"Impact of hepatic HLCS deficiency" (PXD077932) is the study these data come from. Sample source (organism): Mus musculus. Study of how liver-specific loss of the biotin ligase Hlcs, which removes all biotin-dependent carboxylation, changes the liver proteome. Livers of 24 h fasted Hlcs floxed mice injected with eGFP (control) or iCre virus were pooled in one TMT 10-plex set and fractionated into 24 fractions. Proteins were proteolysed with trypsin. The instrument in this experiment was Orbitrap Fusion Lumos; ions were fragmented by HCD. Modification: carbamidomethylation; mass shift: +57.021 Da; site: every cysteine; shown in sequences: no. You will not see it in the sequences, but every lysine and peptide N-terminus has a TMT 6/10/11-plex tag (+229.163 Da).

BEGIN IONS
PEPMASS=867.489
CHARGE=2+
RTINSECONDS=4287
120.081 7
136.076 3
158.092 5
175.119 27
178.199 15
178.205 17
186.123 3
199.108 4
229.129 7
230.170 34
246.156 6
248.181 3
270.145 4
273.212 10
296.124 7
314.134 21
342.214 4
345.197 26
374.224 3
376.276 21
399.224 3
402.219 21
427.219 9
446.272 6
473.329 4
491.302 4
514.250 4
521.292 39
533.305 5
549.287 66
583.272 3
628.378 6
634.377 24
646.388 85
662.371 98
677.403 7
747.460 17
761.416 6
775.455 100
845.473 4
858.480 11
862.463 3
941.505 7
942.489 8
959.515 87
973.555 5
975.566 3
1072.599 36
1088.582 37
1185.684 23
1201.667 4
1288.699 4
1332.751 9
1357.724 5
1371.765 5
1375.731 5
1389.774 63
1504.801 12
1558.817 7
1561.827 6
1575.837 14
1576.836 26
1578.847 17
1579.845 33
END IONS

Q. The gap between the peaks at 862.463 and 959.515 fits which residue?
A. The residue mass of proline (P) is 97.053, which matches the gap of 97.052.

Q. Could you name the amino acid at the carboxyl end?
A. Arginine, i.e. R.

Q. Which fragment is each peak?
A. y1 +R (175.119); y2 +A (246.156); y4 +SL (446.272); y5 +S (533.305); y6 +L (646.388); y7 +D (761.416); y8 +T (862.463); y9 +P (959.515); y10 +L (1072.599); y11 +L (1185.684); y12 +F (1332.751); y13 +G (1389.774); b1 +D (345.197); b2 +G (402.219); b3 +F (549.287); b4 +L (662.371); b5 +L (775.455); b7 +PT (973.555); b8 +D (1088.582); b9 +L (1201.667); b10 +S (1288.699); b11 +S (1375.731); y1-NH3 (158.092); y2-NH3 (229.129); y3-NH3 (342.214); y6-H2O (628.378); y9-H2O (941.505); y9-NH3 (942.489); y13-H2O (1371.765); b11-H2O (1357.724); a2 (374.224); a3 (521.292); a4 (634.377); a5 (747.460); parent-H2O²⁺ (858.480); internal PT (199.108); internal PTD-H2O (296.124); internal PTD (314.134); internal LPTD (427.219); internal PTDLS (514.250); immonium F (120.081); tag ion (230.170)

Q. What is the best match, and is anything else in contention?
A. {"DGFLLPTDLSSLAR": 0.99}